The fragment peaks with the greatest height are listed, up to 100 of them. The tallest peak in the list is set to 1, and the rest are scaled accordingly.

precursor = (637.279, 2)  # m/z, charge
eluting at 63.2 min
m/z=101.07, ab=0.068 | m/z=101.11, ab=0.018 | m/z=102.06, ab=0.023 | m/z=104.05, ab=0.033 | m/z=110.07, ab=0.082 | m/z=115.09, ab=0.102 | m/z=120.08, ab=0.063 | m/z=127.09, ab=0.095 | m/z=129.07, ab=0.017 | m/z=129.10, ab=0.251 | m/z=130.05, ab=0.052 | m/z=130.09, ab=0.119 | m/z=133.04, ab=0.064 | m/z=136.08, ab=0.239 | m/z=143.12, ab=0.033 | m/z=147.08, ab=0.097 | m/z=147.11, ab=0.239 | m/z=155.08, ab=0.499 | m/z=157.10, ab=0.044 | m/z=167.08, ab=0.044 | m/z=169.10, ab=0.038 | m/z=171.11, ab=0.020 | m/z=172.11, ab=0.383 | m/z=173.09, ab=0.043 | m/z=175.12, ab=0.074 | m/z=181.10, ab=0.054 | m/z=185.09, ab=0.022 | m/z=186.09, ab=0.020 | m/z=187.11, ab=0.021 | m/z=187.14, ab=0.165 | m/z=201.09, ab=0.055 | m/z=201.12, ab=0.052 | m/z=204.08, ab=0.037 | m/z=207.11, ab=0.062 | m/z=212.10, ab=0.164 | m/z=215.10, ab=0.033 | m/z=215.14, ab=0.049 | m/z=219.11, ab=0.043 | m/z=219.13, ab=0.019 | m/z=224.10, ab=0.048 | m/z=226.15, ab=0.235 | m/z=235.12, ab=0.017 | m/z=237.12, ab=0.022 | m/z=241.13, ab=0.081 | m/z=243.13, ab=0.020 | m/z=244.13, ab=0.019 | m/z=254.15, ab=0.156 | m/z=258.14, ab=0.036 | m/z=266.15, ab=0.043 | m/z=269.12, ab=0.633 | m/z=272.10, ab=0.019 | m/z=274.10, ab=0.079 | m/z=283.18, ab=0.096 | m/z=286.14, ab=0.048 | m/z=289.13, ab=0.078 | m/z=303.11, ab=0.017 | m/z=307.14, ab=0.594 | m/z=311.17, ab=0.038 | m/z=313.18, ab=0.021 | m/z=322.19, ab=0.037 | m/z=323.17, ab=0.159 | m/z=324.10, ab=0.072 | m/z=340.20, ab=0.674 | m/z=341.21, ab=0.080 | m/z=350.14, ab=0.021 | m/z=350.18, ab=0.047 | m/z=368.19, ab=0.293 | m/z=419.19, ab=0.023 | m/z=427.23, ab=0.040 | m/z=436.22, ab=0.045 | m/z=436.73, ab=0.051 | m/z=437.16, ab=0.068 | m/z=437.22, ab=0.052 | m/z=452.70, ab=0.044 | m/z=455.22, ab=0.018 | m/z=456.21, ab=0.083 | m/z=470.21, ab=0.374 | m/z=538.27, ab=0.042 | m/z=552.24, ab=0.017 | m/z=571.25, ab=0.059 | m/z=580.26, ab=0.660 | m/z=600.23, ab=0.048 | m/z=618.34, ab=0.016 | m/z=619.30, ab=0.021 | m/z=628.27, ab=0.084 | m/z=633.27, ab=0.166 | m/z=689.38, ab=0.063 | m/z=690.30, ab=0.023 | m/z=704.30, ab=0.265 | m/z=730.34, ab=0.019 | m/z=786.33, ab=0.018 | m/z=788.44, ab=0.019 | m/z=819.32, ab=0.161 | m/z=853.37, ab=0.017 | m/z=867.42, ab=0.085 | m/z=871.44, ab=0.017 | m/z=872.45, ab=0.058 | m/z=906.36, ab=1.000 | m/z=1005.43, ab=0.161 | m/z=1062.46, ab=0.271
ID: GGPGVSDAYYC[Carbamidomethyl]K
Conf.: 99%
Matched intensity: 69%
Cleavages seen: 10 of 11
Taxon: Homo sapiens
Peaks accounted for: 101.11 imm K, 127.09 int GP-CO, 129.10 y1-H2O, 130.09 y1-NH3, 133.04 imm C(cam), 136.08 imm Y, 147.11 y1, 155.08 int GP, 157.10 int GV, 169.10 int VS-H2O, 187.11 int VS, 212.10 b3, 241.13 a4, 244.13 int GVS, 254.15 int PGV, 269.12 b4, 274.10 int SDA, 289.13 y2-H2O, 307.14 y2, 311.17 int GPGV, 324.10 int YC[Carbamidomethyl], 340.20 a5, 350.18 b5-H2O, 368.19 b5, 427.23 a6, 437.16 int SDAY, 455.22 b6, 456.21 int PGVSD, 470.21 y3, 552.24 b7-H2O, 571.25 y10-H2O 2+, 580.26 y10 2+, 628.27 prec-H2O 2+, 633.27 y4, 704.30 y5, 786.33 b9-H2O, 906.36 y7, 1005.43 y8, 1062.46 y9

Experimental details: The biological material was derived from Homo sapiens. Sample conditions: strain: K562; treatment: none (nuclear proteome); extract: nuclear extract, FASP digest; method: label-free, UPS2 spike-in. Precursors were fragmented using HCD.